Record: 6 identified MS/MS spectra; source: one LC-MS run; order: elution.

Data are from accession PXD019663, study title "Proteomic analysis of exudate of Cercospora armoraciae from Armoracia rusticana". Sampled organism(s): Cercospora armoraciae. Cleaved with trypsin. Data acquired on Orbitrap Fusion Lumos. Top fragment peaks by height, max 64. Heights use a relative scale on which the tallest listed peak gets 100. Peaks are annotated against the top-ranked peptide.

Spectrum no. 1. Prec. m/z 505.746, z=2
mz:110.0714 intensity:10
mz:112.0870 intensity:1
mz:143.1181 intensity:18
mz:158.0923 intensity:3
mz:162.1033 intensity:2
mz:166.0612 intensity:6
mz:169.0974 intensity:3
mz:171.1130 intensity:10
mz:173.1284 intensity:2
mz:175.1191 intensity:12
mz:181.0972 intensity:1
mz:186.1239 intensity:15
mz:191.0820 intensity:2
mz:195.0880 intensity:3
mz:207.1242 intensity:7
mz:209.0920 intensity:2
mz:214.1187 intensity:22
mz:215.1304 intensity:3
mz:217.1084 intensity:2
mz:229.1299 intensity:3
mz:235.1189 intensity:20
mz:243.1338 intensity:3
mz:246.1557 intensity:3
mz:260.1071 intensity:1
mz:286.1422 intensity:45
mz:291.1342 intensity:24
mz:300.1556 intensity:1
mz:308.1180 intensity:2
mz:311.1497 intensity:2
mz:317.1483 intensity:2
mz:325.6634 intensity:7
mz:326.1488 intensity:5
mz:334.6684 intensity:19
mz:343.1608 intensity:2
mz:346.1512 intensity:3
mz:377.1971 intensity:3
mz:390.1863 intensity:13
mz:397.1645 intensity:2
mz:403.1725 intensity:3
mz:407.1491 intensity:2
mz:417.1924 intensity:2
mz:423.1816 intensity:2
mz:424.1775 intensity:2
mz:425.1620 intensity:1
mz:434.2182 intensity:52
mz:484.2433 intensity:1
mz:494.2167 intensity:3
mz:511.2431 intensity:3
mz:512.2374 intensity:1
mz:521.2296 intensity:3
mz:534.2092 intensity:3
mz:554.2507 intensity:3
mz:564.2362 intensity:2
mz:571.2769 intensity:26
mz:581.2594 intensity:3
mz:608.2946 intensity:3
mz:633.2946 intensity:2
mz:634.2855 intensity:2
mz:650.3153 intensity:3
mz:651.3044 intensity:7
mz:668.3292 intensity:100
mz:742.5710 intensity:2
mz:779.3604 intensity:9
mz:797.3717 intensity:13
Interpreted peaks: y1 +R (175.1191); y2 +A (246.1557); y3 +M (377.1971); y4 +G (434.2182); y5 +H (571.2769); y5^2 (286.1422); y6 +P (668.3292); y6^2 (334.6684); y7 +E (797.3717); b2 +(+43.01)-GI (214.1187); b3 +E (343.1608); y1-NH3 (158.0923); y2-NH3 (229.1299); y4-NH3 (417.1924); y5-NH3 (554.2507); y6-NH3 (651.3044); y7-H2O (779.3604); y7-H2O^2 (390.1863); a2 (186.1239); int HG (195.0880); int PH-CO (207.1242); int PH (235.1189); int IE (243.1338); int GMA (260.1071); int HGMA (397.1645); int PHGM (423.1816); int PHGMA (494.2167); H immonium (110.0714); R-NH3 immonium (112.0870)
Candidate: (+43.01)-GIEPHGMAR (strong, 90%)
Backbone bonds with an ion: 7 of 8
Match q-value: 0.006
Neutral mass: 1009.477 Da

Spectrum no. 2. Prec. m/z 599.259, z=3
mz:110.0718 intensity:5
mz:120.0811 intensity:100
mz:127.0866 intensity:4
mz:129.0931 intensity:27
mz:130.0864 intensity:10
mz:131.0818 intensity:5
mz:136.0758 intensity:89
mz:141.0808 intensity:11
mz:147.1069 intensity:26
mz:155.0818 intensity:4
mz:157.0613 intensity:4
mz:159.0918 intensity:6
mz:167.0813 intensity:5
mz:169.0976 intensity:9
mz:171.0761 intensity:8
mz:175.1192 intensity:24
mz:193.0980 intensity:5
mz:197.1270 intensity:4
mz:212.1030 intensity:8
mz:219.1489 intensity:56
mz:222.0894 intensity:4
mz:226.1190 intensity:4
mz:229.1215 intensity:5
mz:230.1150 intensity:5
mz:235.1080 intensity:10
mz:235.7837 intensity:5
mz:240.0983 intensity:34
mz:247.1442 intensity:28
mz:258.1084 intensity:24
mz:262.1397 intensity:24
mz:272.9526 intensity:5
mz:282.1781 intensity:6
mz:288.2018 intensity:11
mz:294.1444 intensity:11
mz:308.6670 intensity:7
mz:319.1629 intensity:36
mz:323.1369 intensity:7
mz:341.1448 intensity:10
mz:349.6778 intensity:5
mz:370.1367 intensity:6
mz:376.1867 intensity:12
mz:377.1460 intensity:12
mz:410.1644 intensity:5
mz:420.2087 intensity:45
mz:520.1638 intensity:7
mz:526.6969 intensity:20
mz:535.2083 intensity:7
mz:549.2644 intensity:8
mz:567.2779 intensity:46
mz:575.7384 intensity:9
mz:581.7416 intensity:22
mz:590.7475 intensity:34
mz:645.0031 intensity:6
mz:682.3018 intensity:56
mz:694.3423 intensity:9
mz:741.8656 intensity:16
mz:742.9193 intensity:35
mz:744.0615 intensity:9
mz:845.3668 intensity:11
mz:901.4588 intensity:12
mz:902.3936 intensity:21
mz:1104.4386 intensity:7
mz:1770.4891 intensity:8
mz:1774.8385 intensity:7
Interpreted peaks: y2 +DK (262.1397); y3 +G (319.1629); y4 +T (420.2087); y5 +F (567.2779); y6 +D (682.3018); y7 +Y (845.3668); y8 +G (902.3936); y10 +SN(+0.98) (1104.4386); b2 +FV (247.1442); b3 +E (376.1867); y1-NH3 (130.0864); y5-H2O (549.2644); a2 (219.1489); int QT-H2O (212.1030); int QT (230.1150); int EQ-H2O (240.0983); int EQ (258.1084); F immonium (120.0811); Y immonium (136.0758)
Candidate: FVEQTSSN(+0.98)GYDFTGDK (strong, 90%)
Backbone bonds with an ion: 10 of 15
Neutral mass: 1794.755 Da

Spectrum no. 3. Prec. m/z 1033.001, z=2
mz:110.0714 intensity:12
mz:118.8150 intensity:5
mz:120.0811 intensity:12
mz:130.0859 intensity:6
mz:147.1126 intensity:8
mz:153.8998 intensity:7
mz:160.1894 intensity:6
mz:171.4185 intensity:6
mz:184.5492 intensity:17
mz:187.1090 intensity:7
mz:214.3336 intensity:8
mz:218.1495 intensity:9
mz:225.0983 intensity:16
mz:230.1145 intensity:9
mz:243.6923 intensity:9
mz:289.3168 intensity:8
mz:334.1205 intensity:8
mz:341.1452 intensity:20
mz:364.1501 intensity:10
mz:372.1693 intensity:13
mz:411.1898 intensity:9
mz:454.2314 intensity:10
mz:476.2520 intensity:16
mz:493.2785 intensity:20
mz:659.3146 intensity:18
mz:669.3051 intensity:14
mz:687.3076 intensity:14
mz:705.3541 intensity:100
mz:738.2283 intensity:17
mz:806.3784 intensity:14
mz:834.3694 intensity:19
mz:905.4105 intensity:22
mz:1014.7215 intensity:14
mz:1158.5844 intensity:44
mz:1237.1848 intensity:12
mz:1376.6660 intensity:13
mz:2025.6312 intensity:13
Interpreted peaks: y1 +K (147.1126); y2 +A (218.1495); y4 +QF (493.2785); y6 +PD (705.3541); y10 (1158.5844); y12 +FA (1376.6660); b3 +FTD (364.1501); b6 +VSH (687.3076); b7 +F (834.3694); b8 +A (905.4105); y1-NH3 (130.0859); y4-NH3 (476.2520); b6-H2O (669.3051); a6 (659.3146); a7 (806.3784); int VS (187.1090); int SH (225.0983); int QDP (341.1452); int PLQD (454.2314); H immonium (110.0714); F immonium (120.0811)
Candidate: FTDVSHFAPLQDPDQFAK selected as M+2 (strong, 90%)
Backbone bonds with an ion: 8 of 17
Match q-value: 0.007
Neutral mass: 2063.987 Da (M+2 peak)

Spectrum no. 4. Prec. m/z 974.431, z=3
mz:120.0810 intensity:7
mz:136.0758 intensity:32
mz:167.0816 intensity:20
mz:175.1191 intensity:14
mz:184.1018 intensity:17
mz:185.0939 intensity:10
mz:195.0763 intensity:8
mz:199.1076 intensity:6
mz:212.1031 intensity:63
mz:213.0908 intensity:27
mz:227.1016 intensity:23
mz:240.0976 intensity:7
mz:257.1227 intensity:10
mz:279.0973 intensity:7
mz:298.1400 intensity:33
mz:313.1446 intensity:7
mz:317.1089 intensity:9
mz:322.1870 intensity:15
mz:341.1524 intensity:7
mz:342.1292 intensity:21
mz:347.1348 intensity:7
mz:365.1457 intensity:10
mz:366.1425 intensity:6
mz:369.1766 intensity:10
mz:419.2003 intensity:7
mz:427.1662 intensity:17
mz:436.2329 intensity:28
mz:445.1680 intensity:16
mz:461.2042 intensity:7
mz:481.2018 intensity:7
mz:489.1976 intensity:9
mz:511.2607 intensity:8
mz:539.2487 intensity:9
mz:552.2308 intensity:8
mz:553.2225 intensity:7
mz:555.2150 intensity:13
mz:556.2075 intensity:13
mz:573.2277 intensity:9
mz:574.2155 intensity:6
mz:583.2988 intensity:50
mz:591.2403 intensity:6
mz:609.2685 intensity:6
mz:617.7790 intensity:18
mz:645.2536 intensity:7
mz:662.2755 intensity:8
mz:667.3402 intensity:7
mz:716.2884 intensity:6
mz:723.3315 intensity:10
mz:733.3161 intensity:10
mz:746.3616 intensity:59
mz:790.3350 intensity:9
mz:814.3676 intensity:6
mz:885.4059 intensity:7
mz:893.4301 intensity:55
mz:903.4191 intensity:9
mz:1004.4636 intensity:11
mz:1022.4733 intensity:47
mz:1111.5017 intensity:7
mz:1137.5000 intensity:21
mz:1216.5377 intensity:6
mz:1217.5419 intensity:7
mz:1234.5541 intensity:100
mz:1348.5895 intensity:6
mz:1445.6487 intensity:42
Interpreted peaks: y1 +R (175.1191); y2 +F (322.1870); y3 +N (436.2329); y4 +F (583.2988); y5 +Y (746.3616); y6 +F (893.4301); y7 +E (1022.4733); y8 +D (1137.5000); y9 +P (1234.5541); y9^2 (617.7790); y10 +N (1348.5895); y11 +P (1445.6487); y11^2 (723.3315); b3 +YSN (365.1457); b5 +PE (591.2403); b6 +A (662.2755); b7 +A (733.3161); b8 +G (790.3350); b9 +L (903.4191); y3-NH3 (419.2003); y7-H2O (1004.4636); y9-NH3^2 (609.2685); b3-H2O (347.1348); b4-NH3 (445.1680); b5-H2O (573.2277); b5-NH3 (574.2155); b6-NH3 (645.2536); b7-NH3 (716.2884); b9-H2O (885.4059); int PE-CO (199.1076); int NP (212.1031); int PE (227.1016); int QQ (257.1227); int PEA (298.1400); int GSGD (317.1089); int PDE (342.1292); int PEAA (369.1766); int PDEF (489.1976); int PNPDE (553.2225); F immonium (120.0810); Y immonium (136.0758)
Candidate: YSNPEAAGLQQGSGDPNPDEFYFNFR selected as M+1 (strong, 90%)
Backbone bonds with an ion: 17 of 25
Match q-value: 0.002
Neutral mass: 2920.271 Da (M+1 peak)

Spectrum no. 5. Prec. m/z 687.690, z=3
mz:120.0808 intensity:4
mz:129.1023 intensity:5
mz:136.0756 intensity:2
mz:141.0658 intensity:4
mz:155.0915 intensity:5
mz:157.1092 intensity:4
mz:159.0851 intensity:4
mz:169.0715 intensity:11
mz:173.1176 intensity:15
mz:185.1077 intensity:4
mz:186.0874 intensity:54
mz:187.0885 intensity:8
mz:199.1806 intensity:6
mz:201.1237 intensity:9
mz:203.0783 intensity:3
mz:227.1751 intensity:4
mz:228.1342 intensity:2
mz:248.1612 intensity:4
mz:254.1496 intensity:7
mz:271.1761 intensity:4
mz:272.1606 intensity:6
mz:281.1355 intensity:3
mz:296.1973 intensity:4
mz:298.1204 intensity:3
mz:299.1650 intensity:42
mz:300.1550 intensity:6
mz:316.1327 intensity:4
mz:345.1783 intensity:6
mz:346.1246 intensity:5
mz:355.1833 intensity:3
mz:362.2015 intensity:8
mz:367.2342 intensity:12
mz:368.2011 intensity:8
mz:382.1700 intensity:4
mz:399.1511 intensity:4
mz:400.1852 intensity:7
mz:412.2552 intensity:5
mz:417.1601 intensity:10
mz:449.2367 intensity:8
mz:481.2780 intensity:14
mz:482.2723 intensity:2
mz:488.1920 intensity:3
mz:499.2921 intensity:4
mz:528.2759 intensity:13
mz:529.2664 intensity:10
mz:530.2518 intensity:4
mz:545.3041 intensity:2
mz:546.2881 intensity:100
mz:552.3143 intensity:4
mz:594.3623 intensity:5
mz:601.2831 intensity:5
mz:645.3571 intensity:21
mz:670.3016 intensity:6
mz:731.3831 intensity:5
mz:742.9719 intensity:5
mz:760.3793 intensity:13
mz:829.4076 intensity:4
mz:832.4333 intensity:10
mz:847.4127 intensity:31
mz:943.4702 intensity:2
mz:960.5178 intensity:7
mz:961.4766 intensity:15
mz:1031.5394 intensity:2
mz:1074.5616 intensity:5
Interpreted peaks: y2 +TK (248.1612); y3 +N (362.2015); y4 +S (449.2367); y5 +P (546.2881); y6 +V (645.3571); y7 +D (760.3793); y8 +S (847.4127); y10 +AL (1031.5394); b2 +AN (186.0874); b4 +LL (412.2552); b5 +S (499.2921); y1-H2O (129.1023); y3-NH3 (345.1783); y5-H2O (528.2759); y5-NH3 (529.2664); y8-H2O (829.4076); y9-NH3 (943.4702); b5-H2O (481.2780); b6-H2O (594.3623); a3 (271.1761); int LL-CO (199.1806); int LS (201.1237); int LL (227.1751); int NL (228.1342); int SIA-H2O (254.1496); int SIA (272.1606); int DAL (300.1550); int TED (346.1246); int PSNT (400.1852); int ATED (417.1601); b2 13C (187.0885)
Candidate: ANLLSIATEDALSDVPSNTK selected as M+2 (very strong, 99%)
Backbone bonds with an ion: 11 of 19
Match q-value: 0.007
Neutral mass: 2060.048 Da (M+2 peak)

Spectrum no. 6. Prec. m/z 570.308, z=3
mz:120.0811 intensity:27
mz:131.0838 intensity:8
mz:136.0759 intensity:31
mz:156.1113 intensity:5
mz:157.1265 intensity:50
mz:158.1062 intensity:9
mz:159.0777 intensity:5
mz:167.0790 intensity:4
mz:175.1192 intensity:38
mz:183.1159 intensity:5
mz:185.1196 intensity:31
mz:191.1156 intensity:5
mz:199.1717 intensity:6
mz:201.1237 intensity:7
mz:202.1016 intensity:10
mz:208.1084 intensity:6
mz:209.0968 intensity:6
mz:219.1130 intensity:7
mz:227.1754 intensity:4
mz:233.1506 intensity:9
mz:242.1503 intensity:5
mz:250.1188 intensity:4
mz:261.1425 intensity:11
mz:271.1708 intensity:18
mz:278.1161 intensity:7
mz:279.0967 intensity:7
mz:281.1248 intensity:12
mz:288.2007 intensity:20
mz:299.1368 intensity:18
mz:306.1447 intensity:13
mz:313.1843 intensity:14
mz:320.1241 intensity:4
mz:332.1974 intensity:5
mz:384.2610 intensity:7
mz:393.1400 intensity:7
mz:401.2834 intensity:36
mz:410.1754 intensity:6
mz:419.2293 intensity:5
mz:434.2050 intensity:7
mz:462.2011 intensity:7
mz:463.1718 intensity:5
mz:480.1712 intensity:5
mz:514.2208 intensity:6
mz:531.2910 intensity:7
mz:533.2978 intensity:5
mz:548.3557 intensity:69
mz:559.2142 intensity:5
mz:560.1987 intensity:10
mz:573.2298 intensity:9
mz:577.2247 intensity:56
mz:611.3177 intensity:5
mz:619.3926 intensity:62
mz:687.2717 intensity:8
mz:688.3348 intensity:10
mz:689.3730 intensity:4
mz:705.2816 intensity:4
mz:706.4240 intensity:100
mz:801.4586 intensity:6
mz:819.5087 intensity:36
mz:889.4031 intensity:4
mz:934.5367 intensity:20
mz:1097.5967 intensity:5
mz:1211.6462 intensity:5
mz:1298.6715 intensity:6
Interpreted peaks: y1 +R (175.1192); y2 +L (288.2007); y3 +L (401.2834); y4 +F (548.3557); y5 +A (619.3926); y6 +S (706.4240); y7 +L (819.5087); y8 +D (934.5367); y9 +Y (1097.5967); y10 +N (1211.6462); y11 +S (1298.6715); b3 +ALQ (313.1843); b6 +PSN (611.3177); b8 +YD (889.4031); y3-NH3 (384.2610); int SA (159.0777); int LS (201.1237); int AF (219.1130); int LL (227.1754); int LQ (242.1503); int YD (279.0967); int PSN-H2O (281.1248); int PSN (299.1368); int SAF (306.1447); int AFL (332.1974); int NYD (393.1400); int LSAF (419.2293); int PSNY (462.2011); int SNYD (480.1712); int PSNYD (577.2247); F immonium (120.0811); Y immonium (136.0759)
Candidate: ALQPSNYDLSAFLLR selected as M+1 (very strong, 99%)
Backbone bonds with an ion: 12 of 14
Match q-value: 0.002
Neutral mass: 1707.902 Da (M+1 peak)